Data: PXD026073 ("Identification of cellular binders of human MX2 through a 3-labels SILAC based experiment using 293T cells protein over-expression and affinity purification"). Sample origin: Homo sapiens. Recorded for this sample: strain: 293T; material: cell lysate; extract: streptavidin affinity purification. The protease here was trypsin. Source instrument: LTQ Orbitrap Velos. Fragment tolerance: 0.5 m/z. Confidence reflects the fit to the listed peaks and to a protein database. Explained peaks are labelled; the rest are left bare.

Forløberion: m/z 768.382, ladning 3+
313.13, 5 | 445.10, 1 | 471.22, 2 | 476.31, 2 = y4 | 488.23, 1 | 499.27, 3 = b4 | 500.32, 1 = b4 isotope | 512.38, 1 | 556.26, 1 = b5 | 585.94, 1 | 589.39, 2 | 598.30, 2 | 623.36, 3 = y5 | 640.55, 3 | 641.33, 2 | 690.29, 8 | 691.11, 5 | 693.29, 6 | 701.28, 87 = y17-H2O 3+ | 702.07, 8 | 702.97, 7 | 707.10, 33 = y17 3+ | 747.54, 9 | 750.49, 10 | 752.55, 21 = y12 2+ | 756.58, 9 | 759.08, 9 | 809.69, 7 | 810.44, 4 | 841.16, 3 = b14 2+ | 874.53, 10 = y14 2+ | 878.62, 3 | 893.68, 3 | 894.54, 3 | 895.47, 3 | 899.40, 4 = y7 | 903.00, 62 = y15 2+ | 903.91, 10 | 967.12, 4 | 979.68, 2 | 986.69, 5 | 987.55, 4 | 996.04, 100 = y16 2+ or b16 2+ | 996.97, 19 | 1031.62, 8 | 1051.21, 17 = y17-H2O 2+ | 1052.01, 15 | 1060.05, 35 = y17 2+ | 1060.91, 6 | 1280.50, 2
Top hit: AIQWGEDGR(+10.01)PFHYLFYTGK(+8.01)
Assignment confidence: confident, 99%
Other candidates: nothing close
Modified residues: a heavy SILAC label on R9 and a heavy SILAC label on K19; Backbone bonds with an ion: 7 of 18; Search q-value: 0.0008; Protein: Small ribosomal subunit protein uS9m (MRPS9, P82933); Organism: Homo sapiens; Precursor neutral mass: 2302.124 Da; Residues the ladder does not order: A1-I2, Q3-W4, E6-D7, G8-H12, Y13-L14, Y16-K19